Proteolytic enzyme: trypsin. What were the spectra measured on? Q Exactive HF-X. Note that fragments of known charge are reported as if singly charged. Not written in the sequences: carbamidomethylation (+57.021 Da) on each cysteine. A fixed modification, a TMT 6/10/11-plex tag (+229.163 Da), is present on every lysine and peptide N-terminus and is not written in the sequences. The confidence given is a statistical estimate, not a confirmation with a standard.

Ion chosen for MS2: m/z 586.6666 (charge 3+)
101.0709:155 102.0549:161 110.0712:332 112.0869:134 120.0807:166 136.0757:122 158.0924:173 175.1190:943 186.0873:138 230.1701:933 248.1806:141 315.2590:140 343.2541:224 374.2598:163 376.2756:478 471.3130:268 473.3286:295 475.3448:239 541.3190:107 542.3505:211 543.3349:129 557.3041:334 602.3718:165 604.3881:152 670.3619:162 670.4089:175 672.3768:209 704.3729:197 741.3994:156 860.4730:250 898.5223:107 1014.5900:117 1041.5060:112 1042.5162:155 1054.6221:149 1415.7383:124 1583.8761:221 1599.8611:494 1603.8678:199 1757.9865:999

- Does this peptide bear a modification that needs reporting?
  No modifications to list.

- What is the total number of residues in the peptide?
  Its length is 13 residues.

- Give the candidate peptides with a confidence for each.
  IQAQIDRFPIGDR
Confidence: 0.99

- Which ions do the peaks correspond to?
  101.0709 [imm Q]; 112.0869 [imm R-NH3]; 120.0807 [imm F]; 158.0924 [y1-NH3]; 175.1190 [y1]; 230.1701 [intact tag]; 315.2590 [a1]; 343.2541 [b1]; 471.3130 [b2]; 542.3505 [b3]; 557.3041 [y5]; 670.4089 [b4]; 704.3729 [y6]; 860.4730 [y7]; 898.5223 [b6]; 1054.6221 [b7]; 1415.7383 [y12]; 1583.8761 [b12]; 1757.9865 [precursor]